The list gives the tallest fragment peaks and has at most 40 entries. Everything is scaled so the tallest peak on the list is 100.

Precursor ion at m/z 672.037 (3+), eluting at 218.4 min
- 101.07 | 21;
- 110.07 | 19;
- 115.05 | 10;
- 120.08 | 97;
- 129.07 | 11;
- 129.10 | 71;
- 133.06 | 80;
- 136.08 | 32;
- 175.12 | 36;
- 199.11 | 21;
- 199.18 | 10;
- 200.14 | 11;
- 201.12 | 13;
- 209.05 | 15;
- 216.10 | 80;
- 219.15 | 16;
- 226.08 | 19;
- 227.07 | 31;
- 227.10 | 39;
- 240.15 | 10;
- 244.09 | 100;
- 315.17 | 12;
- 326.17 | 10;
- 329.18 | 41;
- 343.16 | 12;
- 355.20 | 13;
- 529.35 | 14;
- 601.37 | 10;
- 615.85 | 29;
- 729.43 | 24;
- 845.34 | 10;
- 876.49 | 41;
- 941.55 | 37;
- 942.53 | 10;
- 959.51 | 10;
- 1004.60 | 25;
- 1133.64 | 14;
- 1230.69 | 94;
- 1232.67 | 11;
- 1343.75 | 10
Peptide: NQ(deam)VSQLLPEKFAEQLIR
Confidence in the match: 0.50
Lower-ranked matches: N(deam)QVSQLLPEKFAEQLIR, 0.50
These differ only in where the modification sits.
From protein: Deoxynucleoside triphosphate triphosphohydrolase SAMHD1 (SAMHD1, Q9Y3Z3); Taxon: Homo sapiens; Observed mass: 2013.089 Da
Interpreted peaks, assuming the first:
- 101.07 | 21 "immonium Q";
- 110.07 | 19 "n/a";
- 115.05 | 10 "n/a";
- 120.08 | 97 "immonium F";
- 129.07 | 11 "n/a";
- 129.10 | 71 "n/a";
- 133.06 | 80 "n/a";
- 136.08 | 32 "n/a";
- 175.12 | 36 "y1";
- 199.11 | 21 "int PE-CO";
- 199.18 | 10 "n/a";
- 200.14 | 11 "n/a";
- 201.12 | 13 "n/a";
- 209.05 | 15 "n/a";
- 216.10 | 80 "a2";
- 219.15 | 16 "n/a";
- 226.08 | 19 "b2-H2O";
- 227.07 | 31 "b2-NH3";
- 227.10 | 39 "int PE";
- 240.15 | 10 "n/a";
- 244.09 | 100 "b2";
- 315.17 | 12 "a3";
- 326.17 | 10 "n/a";
- 329.18 | 41 "int SQL";
- 343.16 | 12 "b3";
- 355.20 | 13 "int PEK";
- 529.35 | 14 "y4";
- 601.37 | 10 "n/a";
- 615.85 | 29 "y10^2";
- 729.43 | 24 "y6";
- 845.34 | 10 "n/a";
- 876.49 | 41 "y7";
- 941.55 | 37 "n/a";
- 942.53 | 10 "n/a";
- 959.51 | 10 "n/a";
- 1004.60 | 25 "y8";
- 1133.64 | 14 "y9";
- 1230.69 | 94 "y10";
- 1232.67 | 11 "n/a";
- 1343.75 | 10 "n/a"

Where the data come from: The analysed material came from Homo sapiens. Recorded for this sample: material: peripheral blood mononuclear cells; treatment: untreated control; extract: cytoplasmic proteins; method: LC-MS/MS, Q Exactive. The peptides come from proteins digested with trypsin. The experiment used HCD for fragmentation.